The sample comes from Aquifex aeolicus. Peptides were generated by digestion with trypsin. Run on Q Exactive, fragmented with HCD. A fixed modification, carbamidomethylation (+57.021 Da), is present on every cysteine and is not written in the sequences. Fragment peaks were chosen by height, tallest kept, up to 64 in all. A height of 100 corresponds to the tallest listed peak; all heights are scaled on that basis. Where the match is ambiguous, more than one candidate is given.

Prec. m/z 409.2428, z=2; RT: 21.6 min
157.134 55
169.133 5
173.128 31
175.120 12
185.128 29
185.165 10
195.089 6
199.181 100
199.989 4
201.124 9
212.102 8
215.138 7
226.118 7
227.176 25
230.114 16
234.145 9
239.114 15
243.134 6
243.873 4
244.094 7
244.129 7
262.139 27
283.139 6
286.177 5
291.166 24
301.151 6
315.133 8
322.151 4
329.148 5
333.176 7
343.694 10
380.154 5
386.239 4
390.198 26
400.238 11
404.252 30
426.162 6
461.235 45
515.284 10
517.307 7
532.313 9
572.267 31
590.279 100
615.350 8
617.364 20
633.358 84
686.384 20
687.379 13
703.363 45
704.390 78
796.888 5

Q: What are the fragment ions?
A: 157.134 a2 | 185.128 b2 | 234.145 y2 | 283.139 internal-ATQ-18 | 286.177 b3 | 291.166 y3 | 301.151 internal-ATQ | 343.694 y7-18^2 | 386.239 y4-18 | 400.238 p-18^2 | 404.252 y4 | 515.284 y5-17 | 532.313 y5 | 615.350 y6-18 | 633.358 y6 | 686.384 y7-18 | 704.390 y7

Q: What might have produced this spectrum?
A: LATQLGSK
Reliability: confident
Could also be: none
Probably mixed in: LLEAGADK (2+), giving 227.176 b2 | 262.139 y2 | 333.176 y3 | 390.198 y4 | 461.235 y5 | 590.279 y6 | 703.363 y7